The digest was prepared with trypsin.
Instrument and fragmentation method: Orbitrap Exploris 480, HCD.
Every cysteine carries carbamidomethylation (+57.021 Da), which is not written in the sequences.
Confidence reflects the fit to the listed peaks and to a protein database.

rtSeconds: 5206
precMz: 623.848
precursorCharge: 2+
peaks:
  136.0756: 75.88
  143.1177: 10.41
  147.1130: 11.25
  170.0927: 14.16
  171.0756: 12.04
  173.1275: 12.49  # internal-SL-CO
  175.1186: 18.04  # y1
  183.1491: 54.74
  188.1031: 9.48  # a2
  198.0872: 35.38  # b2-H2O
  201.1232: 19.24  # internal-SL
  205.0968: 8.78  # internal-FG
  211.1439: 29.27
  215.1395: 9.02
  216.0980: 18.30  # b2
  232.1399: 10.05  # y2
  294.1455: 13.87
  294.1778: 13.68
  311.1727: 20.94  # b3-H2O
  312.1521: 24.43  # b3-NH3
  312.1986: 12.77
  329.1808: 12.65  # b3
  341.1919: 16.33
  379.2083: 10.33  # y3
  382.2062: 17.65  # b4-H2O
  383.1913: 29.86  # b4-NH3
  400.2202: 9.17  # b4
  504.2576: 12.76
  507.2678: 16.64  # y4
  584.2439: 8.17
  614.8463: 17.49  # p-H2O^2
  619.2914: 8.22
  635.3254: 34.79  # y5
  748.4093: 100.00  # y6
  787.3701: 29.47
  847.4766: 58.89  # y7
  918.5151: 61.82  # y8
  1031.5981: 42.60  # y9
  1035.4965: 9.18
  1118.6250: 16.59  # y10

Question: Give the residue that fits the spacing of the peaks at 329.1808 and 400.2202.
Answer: Between the peaks lies a gap of 71.0394, matching alanine (A), for which the residue mass is 71.0371.

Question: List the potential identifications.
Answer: QSLAVLQQFGR (confident, 99%)

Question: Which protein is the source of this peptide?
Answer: Transcriptional regulator (Rmet_3937, Q1LGC1), residues 6 to 16.

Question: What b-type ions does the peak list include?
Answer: b2, b3 and b4.

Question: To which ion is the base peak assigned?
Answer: m/z 748.4093 = y6; the last 6 residues (LQQFGR), charge 1+.